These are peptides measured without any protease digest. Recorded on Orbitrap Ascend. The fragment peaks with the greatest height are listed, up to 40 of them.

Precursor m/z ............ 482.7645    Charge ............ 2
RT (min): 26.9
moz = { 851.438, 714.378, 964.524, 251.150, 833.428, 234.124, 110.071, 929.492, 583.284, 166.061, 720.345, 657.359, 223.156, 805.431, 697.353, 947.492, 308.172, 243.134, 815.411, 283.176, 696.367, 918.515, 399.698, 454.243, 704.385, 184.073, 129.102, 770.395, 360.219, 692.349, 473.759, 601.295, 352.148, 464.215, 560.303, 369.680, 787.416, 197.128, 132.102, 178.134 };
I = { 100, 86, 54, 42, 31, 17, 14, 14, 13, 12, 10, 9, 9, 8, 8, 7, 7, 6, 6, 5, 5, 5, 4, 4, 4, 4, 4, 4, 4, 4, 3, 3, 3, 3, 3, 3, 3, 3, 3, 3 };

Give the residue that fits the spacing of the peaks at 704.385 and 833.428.
The gap equals 129.043 and corresponds to glutamate (E), which has a residue mass of 129.043.

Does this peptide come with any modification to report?
No modification to report.

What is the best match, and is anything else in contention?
{"IHGPKGNEI": "99%"}

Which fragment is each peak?
y8 (851.438); y7 (714.378); precursor (964.524); b2 (251.150); b8 (833.428); H immonium (110.071); y6 (657.359); a2 (223.156); a8 (805.431); y7-NH3 (697.353); b3 (308.172); y2-H2O (243.134); b8-H2O (815.411); internal-GPK (283.176); y7-H2O (696.367); b7 (704.385); precursor-H2O 2+ (473.759); y5 (560.303); y1 (132.102)

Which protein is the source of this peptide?
Structural maintenance of chromosomes flexible hinge domain-containing protein 1 (SMCHD1, A6NHR9), residues 354 to 362.

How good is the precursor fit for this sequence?
Theoretical m/z = 482.7642, thus error = +0.7 ppm.

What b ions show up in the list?
b2, b3, b7 and b8.

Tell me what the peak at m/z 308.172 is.
That's b3 at m/z 308.172, in other words the first 3 residues (IHG), charge 1+.